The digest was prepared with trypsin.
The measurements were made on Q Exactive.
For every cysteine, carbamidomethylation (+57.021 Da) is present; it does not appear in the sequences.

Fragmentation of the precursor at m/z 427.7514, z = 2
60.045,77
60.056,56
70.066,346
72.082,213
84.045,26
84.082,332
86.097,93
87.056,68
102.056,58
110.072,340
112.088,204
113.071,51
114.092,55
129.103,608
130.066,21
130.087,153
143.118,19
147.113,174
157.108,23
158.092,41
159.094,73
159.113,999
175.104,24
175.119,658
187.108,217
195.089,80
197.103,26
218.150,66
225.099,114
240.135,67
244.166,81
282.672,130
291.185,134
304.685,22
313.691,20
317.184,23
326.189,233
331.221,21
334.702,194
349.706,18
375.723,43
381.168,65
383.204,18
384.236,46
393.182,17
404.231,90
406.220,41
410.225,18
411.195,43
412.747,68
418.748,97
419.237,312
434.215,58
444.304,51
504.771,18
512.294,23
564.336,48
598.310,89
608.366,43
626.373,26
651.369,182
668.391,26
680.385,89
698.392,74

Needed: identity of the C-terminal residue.
Arginine, R.

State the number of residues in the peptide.
7 residues.

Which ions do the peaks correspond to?
- y1 +R, 175.12
- y2 +R, 331.22
- y3 +L, 444.30
- y4++ +H, 291.19
- y5 +S, 668.39
- y5++, 334.70
- y6++ +V, 384.24
- b2 +SV, 187.11
- b4 +SH, 411.20
- b6 +LR, 680.39
- y1-H2O, 157.11
- y1-NH3, 158.09
- y4-NH3, 564.34
- y4-NH3++, 282.67
- y5-NH3, 651.37
- y5-NH3++, 326.19
- y6-NH3++, 375.72
- a1, 60.05
- a2, 159.11
- a4, 383.20
- precursor-H2O++, 418.75
- precursor-NH3++, 419.24
- int(SH-CO), 197.10
- int(SH), 225.10
- Imm-V, 72.08
- Imm-L/I, 86.10
- Imm-H, 110.07
- Imm-R-NH3, 112.09

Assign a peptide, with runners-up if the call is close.
#1 SVSHLRR	99%

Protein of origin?
Annexin A5 (Anxa5, P48036), residues 200 to 206.

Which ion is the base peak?
The peak at m/z 159.113 belongs to a2, i.e. the first 2 residues (SV), charge 1+, minus CO.

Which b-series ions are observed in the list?
b2, b4 and b6.